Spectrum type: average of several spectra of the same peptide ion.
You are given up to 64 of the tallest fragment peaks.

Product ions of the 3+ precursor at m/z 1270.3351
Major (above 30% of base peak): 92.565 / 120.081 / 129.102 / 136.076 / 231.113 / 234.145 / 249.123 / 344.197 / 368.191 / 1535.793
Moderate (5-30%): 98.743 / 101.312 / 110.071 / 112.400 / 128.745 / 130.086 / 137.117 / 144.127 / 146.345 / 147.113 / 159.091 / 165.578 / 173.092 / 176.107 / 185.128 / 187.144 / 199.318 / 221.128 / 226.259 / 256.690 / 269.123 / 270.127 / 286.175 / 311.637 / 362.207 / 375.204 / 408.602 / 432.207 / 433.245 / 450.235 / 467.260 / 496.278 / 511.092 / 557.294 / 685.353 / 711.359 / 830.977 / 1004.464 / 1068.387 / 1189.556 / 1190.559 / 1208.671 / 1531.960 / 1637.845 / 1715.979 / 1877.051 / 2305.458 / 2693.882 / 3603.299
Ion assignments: y1 +K (147.113); y2 +S (234.145); y4 +YV (496.278); y13 (1535.793); b2 +FT (249.123); b3 +I (362.207); b4 +A (433.245); y1-H2O (129.102); y1-NH3 (130.086); y6-H2O++ (368.191); b2-H2O (231.113); b3-H2O (344.197); a2 (221.128); int. IA (185.128); int. PGN (269.123); int. TIA (286.175); int. PGNVV (467.260); immonium H (110.071); immonium F (120.081); immonium Y (136.076)
Sequence: FTIAASFGN(deam)VHGVYKPGNVVLTPTILRDSQEYVSK
Posterior probability: 0.30
Lower-ranked matches: FTIAASFGNVHGVYKPGN(deam)VVLTPTILRDSQEYVSK 0.25
Positional isomers that this scan does not fully resolve.

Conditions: Sample: Escherichia coli. Dissociation method: HCD.